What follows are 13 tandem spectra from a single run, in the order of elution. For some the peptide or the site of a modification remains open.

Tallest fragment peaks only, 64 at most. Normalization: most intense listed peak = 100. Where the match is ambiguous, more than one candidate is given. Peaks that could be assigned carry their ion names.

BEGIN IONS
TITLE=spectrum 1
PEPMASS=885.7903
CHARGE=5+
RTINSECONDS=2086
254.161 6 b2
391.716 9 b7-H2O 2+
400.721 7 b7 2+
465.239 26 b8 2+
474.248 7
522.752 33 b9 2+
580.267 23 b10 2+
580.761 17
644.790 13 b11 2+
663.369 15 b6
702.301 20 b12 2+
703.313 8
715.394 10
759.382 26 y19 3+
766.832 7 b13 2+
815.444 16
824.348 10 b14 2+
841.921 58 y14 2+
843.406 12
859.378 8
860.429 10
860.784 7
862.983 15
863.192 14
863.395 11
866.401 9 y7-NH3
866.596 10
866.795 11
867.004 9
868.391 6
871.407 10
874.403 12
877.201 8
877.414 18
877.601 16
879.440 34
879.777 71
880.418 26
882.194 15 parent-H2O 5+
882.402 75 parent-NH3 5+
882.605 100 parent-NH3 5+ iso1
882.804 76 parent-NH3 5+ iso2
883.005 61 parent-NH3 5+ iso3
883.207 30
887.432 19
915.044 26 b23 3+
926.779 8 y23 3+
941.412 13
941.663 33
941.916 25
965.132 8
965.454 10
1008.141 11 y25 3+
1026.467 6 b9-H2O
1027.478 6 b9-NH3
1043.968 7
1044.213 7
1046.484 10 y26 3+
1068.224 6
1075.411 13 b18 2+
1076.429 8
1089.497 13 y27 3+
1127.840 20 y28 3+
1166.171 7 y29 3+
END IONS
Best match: RPSHGKHEDDEDEDEEEDQPRPDHPPQRPSRPEQQEP (0.90)
PTMs: none
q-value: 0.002

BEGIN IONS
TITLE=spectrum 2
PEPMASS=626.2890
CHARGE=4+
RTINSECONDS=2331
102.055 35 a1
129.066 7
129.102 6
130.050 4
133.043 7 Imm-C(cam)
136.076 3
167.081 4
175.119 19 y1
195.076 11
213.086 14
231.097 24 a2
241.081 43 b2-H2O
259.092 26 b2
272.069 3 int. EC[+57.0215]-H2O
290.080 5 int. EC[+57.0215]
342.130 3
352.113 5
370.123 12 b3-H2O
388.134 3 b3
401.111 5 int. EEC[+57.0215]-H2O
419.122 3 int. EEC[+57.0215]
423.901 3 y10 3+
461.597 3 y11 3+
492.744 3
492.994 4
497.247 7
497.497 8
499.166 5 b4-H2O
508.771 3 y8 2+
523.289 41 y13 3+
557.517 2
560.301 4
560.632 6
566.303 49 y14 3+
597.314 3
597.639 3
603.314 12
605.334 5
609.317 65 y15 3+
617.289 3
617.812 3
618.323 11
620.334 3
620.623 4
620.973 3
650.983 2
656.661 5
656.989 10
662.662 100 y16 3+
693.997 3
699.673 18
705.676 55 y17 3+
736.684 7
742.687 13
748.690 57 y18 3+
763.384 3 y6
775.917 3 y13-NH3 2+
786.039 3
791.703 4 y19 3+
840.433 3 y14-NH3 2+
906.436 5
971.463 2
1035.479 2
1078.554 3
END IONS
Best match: EEEEC[+57.0215]EEGQIPRPRPQHPER (0.99)
PTMs: carbamidomethylation on C5
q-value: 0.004

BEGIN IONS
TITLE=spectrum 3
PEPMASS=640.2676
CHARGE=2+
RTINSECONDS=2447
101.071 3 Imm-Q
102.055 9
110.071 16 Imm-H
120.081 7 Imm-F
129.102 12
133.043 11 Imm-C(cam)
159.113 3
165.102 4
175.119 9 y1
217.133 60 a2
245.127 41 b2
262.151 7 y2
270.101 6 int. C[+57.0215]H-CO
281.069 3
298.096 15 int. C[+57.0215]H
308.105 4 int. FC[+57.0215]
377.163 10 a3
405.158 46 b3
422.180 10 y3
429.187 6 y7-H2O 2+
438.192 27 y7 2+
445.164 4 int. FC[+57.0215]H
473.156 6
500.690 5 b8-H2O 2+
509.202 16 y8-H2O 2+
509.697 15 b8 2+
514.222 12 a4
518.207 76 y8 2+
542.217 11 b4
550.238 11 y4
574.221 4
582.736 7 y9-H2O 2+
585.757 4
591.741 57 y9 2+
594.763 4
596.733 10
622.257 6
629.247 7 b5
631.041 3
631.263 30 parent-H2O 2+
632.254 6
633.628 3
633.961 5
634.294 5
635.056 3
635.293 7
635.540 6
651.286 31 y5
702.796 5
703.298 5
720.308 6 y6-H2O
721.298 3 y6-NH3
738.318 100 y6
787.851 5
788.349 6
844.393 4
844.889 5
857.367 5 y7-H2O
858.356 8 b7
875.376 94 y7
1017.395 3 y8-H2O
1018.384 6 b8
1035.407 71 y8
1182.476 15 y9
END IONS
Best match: PFC[+57.0215]HSTQC[+57.0215]SR (0.99)
PTMs: carbamidomethylation on C3 and carbamidomethylation on C8
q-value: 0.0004

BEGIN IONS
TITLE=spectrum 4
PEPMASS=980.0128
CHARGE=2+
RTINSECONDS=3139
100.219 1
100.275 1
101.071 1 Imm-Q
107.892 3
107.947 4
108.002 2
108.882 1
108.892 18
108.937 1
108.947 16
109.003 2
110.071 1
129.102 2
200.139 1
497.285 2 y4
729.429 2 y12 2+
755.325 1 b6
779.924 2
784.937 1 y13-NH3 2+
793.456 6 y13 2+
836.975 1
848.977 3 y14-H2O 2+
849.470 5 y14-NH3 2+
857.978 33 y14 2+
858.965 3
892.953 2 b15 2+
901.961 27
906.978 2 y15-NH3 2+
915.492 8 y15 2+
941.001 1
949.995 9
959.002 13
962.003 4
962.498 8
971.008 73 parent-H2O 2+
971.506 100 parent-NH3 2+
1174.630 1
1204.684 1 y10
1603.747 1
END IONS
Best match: EDEQPRPIPFPRPQPR (0.90)
PTMs: none
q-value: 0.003

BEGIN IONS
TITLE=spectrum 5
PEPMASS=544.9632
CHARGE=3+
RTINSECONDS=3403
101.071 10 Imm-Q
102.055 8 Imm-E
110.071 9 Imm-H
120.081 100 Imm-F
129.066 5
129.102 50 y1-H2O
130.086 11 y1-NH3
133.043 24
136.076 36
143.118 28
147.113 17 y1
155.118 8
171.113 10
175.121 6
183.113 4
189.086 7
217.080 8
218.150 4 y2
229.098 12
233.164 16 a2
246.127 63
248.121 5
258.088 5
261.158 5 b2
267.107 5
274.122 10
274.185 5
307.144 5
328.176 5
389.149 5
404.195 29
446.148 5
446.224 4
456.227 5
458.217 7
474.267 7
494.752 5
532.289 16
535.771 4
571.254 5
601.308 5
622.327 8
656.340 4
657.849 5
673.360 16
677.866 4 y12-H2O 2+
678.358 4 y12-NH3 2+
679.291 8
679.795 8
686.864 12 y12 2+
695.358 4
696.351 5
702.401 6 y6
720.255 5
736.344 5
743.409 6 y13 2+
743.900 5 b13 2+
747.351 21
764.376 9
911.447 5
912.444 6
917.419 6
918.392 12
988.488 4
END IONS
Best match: FLEHAFSVDKQIAK (0.55)

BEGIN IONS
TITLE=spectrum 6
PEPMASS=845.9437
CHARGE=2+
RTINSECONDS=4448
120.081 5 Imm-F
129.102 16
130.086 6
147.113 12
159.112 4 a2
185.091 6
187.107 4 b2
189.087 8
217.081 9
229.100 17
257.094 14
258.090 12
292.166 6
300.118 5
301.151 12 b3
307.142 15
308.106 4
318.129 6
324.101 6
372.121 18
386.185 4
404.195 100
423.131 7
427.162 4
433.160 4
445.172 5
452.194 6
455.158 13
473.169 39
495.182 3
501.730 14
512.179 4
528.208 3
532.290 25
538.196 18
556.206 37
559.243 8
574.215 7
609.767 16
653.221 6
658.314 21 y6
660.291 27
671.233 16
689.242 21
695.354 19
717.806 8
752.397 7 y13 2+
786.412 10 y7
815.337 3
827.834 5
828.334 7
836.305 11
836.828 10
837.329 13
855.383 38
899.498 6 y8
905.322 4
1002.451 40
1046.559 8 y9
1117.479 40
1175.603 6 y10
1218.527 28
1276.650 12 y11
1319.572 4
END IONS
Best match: SVNITEFLKPAEGER isolated at M+1 (0.85)
PTMs: none
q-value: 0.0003

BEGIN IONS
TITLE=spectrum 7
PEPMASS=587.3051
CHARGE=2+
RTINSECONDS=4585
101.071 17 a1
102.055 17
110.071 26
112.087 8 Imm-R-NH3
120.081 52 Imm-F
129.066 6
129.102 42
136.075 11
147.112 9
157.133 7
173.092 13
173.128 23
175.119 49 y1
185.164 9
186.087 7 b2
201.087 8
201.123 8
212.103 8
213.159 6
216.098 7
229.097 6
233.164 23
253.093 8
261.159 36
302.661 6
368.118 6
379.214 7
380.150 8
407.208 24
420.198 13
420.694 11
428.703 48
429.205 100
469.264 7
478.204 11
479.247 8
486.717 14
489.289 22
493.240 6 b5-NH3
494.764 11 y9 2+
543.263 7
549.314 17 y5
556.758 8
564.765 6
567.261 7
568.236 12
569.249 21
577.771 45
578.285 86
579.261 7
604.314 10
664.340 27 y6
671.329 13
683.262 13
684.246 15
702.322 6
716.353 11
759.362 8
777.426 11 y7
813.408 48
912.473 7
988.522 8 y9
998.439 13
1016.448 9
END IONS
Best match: QGPNLN[+0.9840]GLFGR (0.99)
PTMs: deamidation on N6
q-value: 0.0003

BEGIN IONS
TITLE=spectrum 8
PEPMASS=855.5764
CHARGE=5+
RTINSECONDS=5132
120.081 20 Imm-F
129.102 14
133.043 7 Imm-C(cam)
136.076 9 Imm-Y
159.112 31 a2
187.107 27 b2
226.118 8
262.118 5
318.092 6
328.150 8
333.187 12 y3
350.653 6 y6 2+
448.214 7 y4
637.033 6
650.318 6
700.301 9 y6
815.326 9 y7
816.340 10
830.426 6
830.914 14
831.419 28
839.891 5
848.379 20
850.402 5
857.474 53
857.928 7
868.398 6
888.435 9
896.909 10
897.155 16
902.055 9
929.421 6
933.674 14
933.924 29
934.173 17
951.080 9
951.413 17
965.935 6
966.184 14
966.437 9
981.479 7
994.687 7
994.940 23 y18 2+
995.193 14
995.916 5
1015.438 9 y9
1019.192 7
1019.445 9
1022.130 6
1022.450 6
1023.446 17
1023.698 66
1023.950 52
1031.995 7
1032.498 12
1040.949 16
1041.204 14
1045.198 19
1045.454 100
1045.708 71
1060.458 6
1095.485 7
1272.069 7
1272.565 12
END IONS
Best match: VSDDEFN[+0.9840]NYKLVFC[+57.0215]PQQAEDDKC[+57.0215]GDIGISIDHDDGTR (0.15); VSDDEFNN[+0.9840]YKLVFC[+57.0215]PQQAEDDKC[+57.0215]GDIGISIDHDDGTR (0.15); VSDDEFNNYKLVFC[+57.0215]PQ[+0.9840]QAEDDKC[+57.0215]GDIGISIDHDDGTR (0.10); VSDDEFNNYKLVFC[+57.0215]PQQ[+0.9840]AEDDKC[+57.0215]GDIGISIDHDDGTR (0.10)
These differ only in where the modification sits.

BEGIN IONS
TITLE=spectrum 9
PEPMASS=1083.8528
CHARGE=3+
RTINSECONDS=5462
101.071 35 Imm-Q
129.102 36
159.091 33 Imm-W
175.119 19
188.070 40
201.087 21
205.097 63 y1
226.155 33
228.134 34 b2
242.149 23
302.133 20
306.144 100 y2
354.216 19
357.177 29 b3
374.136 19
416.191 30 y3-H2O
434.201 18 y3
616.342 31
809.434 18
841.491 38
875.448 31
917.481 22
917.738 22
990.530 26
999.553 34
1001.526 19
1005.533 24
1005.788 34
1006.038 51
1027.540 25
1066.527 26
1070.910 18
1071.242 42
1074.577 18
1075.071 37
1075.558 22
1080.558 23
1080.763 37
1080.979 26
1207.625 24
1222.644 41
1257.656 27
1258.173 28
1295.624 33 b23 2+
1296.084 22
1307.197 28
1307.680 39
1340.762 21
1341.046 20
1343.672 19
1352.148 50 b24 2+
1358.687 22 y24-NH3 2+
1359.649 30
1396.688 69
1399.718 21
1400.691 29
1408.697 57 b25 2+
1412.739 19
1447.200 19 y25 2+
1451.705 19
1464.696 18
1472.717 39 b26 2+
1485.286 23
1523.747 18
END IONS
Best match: LNEC[+57.0215]QLNNLNALEPDHRVESEGGLIQTW (0.90)
PTMs: carbamidomethylation on C4
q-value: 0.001

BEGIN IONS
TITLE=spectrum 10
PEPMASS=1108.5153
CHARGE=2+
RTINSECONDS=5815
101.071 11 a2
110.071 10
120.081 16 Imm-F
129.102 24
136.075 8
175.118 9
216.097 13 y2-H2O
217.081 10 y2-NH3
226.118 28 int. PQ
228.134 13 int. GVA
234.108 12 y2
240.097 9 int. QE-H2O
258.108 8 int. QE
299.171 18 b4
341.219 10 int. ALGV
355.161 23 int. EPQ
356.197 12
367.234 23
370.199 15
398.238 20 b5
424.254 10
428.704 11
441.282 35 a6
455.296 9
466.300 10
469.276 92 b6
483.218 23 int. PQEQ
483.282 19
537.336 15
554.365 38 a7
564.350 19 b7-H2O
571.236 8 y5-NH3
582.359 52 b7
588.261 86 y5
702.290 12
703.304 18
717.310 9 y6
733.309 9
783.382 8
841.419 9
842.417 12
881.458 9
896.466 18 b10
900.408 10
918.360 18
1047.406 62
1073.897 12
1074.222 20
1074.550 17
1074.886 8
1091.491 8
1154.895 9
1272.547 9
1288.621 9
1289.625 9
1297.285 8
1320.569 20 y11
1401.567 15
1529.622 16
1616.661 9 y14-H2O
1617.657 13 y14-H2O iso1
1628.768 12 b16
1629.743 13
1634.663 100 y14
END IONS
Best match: GALGVAIPGC[+57.0215]PETFEEPQEQS (0.90)
PTMs: carbamidomethylation on C10
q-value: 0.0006

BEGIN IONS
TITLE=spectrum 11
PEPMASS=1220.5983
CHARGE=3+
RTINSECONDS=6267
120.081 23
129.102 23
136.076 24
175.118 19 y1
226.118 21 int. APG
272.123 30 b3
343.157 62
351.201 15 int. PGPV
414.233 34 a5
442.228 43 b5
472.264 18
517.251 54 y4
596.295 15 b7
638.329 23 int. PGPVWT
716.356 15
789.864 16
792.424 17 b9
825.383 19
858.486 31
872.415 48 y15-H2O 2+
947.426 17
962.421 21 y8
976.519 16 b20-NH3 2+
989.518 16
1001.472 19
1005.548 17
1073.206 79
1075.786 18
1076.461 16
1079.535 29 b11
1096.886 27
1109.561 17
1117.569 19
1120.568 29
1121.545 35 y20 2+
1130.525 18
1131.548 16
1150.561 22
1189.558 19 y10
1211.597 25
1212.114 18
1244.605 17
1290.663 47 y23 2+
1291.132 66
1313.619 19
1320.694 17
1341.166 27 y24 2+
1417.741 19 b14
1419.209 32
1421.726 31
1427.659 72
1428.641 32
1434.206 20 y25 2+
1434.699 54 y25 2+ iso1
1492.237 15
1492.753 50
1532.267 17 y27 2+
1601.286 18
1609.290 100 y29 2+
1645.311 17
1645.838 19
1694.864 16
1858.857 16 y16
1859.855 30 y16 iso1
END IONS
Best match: VN[+0.9840]GVAPGPVWTPIQPASKPAEMIQNLGC[+57.0215]EVPMNR isolated at M+1 (0.75); VN[+0.9840]GVAPGPVWTPIQ[+0.9840]PASKPAEMIQNLGC[+57.0215]EVPMNR (0.15)

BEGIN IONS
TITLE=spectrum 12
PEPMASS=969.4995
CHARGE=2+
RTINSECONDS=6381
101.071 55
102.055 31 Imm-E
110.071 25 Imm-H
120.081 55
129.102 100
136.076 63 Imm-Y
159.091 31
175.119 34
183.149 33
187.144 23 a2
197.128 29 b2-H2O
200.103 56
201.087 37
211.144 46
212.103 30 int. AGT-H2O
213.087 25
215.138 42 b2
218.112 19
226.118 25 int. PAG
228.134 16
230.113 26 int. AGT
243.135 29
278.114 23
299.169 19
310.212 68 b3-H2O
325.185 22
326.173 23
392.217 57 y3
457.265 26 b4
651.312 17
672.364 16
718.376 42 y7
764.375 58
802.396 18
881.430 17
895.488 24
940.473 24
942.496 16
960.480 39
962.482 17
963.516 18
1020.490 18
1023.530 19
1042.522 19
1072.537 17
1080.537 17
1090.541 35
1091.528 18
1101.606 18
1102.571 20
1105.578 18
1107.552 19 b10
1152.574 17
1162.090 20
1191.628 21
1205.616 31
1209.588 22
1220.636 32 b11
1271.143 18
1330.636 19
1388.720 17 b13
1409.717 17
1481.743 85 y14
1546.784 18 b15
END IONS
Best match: ITLEPGDMIHIPAGTPLY (0.85)
PTMs: none
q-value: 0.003

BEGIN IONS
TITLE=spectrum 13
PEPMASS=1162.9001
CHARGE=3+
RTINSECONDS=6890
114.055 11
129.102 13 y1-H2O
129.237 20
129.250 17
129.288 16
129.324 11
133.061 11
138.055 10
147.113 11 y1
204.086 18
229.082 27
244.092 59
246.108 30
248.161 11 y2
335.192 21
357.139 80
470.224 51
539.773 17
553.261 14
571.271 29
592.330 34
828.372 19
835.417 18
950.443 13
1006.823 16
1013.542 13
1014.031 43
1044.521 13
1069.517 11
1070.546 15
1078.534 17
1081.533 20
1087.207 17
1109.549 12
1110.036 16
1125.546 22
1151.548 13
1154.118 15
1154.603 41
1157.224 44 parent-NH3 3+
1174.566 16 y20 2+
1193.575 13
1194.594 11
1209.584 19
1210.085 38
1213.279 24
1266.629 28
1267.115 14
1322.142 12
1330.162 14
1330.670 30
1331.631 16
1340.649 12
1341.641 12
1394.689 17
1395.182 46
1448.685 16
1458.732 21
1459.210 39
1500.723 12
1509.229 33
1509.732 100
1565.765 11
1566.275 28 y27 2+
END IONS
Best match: LELGDRVNLEC[+57.0215]FFGFSTQHTSATDLLRMTK (0.30)

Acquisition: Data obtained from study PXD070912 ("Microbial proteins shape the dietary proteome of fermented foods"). Experimental condition: material: tempeh; extract: SDS lysate, S-Trap tryptic peptides. Digest: trypsin. Fragmentation was carried out by HCD, with Orbitrap Exploris 480 as the instrument.